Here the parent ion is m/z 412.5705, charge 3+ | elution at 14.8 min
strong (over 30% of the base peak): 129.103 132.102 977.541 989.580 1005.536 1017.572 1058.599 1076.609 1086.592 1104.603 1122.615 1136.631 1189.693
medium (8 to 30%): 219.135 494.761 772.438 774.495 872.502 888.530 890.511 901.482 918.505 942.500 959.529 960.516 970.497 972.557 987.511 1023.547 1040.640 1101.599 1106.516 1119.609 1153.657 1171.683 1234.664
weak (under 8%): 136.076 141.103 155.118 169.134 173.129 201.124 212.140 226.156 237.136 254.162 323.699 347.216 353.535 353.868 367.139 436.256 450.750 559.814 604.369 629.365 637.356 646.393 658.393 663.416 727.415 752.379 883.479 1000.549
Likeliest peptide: VPRHRKNESL (99%)
Mods: none; Formula: C52H90N20O15; Mass error: +0.2 ppm; Cleavages seen: 6 of 9; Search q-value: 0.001; Protein: Embigin (EMB, Q6PCB8); Protein positions: 316-325; Neutral mass: 1234.690 Da
Fragment matches: {"132.102": "y1 +L", "219.135": "y2 +S", "883.479": "y7", "1136.631": "y9 +PR", "646.393": "b5", "323.699": "b5++", "888.530": "b7 +KN", "1017.572": "b8 +E", "1104.603": "b9 +S", "201.124": "y2-H2O", "1119.609": "y9-NH3", "559.814": "y9-H2O++", "237.136": "b4-NH3++", "629.365": "b5-NH3", "436.256": "b7-NH3++", "1000.549": "b8-NH3", "1086.592": "b9-H2O", "169.134": "a2", "989.580": "a8", "1076.609": "a9"}

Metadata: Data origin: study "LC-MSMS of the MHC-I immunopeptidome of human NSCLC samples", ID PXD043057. The sample was sourced from Homo sapiens. Recorded for this sample: material: lung tumor tissue; clinical group: non-small cell lung carcinoma; extract: MHC class I immunoprecipitation (W6/32), eluted peptides. The experiment did not involve protease digestion of the sample. The peptides were measured on orbitrap.